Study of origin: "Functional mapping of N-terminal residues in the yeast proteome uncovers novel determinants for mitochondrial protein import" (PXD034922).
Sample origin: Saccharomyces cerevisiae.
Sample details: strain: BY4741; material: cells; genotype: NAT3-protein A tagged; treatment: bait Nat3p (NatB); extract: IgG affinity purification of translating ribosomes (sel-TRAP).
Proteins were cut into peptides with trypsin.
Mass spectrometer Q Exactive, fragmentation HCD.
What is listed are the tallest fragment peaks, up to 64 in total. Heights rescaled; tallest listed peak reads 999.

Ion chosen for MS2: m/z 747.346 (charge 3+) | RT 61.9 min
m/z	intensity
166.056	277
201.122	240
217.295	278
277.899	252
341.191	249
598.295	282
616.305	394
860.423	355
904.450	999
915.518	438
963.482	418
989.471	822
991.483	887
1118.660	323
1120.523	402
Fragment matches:
y7	904.450
y8 +S	991.483
b6	616.305
b8 +PF	860.423
b9 +E	989.471
b10 +M	1120.523
b6-H2O	598.295
int. LS	201.122
Peptide call: RGSDLSPFEMESPLFEENR [90%]
PTMs: none
Elemental formula: C96H146N26O34S
Theoretical neutral mass: 2239.0215 Da
Matched intensity: 66%
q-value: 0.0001
From protein: Regulator of the glycerol channel 1 (RGC1, Q06108)
Position in protein: 964-982
Residues the ladder does not order: R1-S6, P7-F8, P13-R19